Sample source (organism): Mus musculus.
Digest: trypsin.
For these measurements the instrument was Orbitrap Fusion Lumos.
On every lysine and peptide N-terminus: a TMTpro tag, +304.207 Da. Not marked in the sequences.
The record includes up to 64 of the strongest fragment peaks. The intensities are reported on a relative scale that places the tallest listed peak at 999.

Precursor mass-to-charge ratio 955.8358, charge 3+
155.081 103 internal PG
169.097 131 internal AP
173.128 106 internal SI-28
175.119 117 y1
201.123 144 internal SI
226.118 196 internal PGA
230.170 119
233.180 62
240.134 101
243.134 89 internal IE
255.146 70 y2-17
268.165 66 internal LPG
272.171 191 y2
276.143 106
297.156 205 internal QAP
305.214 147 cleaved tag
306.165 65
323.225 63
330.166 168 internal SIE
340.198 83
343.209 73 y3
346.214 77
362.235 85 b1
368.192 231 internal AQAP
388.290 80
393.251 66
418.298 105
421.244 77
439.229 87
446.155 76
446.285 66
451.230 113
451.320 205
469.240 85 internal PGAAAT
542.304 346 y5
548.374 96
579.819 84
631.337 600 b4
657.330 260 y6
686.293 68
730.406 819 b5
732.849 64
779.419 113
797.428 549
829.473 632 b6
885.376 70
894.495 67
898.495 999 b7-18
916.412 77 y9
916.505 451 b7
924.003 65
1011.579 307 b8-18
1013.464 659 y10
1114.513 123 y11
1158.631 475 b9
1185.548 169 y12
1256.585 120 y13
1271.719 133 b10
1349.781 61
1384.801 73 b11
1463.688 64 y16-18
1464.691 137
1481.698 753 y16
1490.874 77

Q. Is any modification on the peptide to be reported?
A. No, none to report.

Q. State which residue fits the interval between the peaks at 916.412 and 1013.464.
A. The gap amounts to 97.052; the matching residue is proline (P) at residue mass 97.053.

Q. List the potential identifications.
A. GPGDVVSIEILPGAAATPSGDDAQAPR
Probability correct: 0.99

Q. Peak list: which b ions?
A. b1, b4, b5, b6, b7, b9, b10 and b11.

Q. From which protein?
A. Formin-like protein 1 (Fmnl1, Q9JL26), residues 493 to 519.

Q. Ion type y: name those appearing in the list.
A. y1, y2, y3, y5, y6, y9, y10, y11, y12, y13 and y16.